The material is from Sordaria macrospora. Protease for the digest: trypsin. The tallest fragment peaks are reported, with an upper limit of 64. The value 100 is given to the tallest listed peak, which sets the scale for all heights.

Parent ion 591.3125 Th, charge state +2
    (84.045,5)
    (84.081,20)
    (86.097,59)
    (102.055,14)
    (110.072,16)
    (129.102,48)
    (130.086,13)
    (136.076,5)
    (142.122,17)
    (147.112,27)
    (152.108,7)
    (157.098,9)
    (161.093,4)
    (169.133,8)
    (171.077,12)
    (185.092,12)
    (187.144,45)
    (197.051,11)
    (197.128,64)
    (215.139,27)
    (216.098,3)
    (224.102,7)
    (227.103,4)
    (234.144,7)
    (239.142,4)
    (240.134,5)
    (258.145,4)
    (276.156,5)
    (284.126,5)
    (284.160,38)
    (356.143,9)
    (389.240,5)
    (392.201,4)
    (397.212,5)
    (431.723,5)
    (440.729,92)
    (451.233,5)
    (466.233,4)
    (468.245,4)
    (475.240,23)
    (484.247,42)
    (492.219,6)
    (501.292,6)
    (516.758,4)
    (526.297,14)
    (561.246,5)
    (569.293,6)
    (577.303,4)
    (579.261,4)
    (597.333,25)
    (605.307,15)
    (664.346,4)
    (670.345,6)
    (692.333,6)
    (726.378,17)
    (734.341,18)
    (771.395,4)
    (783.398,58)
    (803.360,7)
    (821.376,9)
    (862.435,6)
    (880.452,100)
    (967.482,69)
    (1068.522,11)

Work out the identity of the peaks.
| m/z | ion |
|---|---|
| 880.452 | y8 |
| 440.729 | y8^2+ |
| 967.482 | y9 |
| 197.128 | b2-18 |
| 86.097 | imm L/I |
| 783.398 | y7 |
| 129.102 | y1-18 |
| 187.144 | a2 |
| 484.247 | y9^2+ |
| 284.160 | b3-18 |
| 147.112 | y1 |
| 215.139 | b2 |
| 597.333 | y5 |
| 475.240 | y9-18^2+ |
| 84.081 | imm K-17 |
| 726.378 | y6 |
| 110.072 | imm H |
| 605.307 | int. PGQ[Deamidated]AHL |
| 526.297 | y4 |
| 102.055 | imm E |
| 130.086 | y1-17 |
| 185.092 | int. SP |
| 1068.522 | y10 |
| 157.098 | int. SP-28 |
| 492.219 | int. PGQ[Deamidated]AH |
| 862.435 | y8-18 |
| 389.240 | y3 |
| 451.233 | int. Q[Deamidated]AHL |
| 431.723 | y8-18^2+ |
| 276.156 | y2 |
| 84.045 | imm E-18 |
| 392.201 | y7^2+ |
| 258.145 | y2-18 |

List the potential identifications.
LTSPGQ[Deamidated]AHLEK (near certain)

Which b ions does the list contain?
b2.